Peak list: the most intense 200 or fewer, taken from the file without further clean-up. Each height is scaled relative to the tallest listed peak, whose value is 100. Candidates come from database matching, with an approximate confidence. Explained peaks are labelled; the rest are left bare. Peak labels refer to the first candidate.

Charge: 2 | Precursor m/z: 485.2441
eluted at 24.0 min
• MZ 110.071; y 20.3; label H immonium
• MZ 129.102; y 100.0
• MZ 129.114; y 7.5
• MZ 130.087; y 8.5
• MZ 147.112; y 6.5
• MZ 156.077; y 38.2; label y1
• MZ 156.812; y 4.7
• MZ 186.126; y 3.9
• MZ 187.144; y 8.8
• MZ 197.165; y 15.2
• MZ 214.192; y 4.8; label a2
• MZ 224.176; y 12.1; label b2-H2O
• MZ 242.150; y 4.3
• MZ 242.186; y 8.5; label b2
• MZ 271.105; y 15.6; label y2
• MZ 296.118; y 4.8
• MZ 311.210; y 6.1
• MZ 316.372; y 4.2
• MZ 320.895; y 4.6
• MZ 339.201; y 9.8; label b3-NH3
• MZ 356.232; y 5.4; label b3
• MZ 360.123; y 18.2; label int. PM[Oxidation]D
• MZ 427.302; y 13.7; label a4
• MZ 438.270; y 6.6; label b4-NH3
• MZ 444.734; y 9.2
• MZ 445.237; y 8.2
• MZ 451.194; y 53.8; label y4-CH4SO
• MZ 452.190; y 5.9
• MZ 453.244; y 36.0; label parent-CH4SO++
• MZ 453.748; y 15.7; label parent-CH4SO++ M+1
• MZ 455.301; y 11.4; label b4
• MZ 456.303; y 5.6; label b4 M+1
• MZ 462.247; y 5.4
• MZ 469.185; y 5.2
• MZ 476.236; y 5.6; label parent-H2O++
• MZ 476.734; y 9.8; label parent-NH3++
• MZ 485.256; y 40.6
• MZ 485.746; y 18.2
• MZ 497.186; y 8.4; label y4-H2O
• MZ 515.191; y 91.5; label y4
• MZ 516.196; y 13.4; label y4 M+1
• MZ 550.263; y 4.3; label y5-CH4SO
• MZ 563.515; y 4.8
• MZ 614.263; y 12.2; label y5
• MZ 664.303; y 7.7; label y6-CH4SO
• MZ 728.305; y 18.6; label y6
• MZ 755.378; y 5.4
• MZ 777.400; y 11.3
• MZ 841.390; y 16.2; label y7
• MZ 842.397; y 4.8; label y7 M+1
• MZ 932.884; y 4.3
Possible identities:
  KLNVPM[Oxidation]DH - good, 95%
Mods: oxidation on M6
Chemical formula: C41H68N12O13S
Error: -1.3 ppm
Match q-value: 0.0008
Taxon: Ramazzottius varieornatus
Order not fixed by the main ion series: P5-M6

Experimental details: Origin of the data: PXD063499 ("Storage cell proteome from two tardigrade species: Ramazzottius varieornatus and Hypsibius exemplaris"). Species listed for the study: Ramazzottius varieornatus and Hypsibius exemplaris. Experimental condition: material: storage cells; treatment: starved 48 h. Protease: trypsin. The instrument in this experiment was Orbitrap Exploris 480; ions were fragmented by HCD.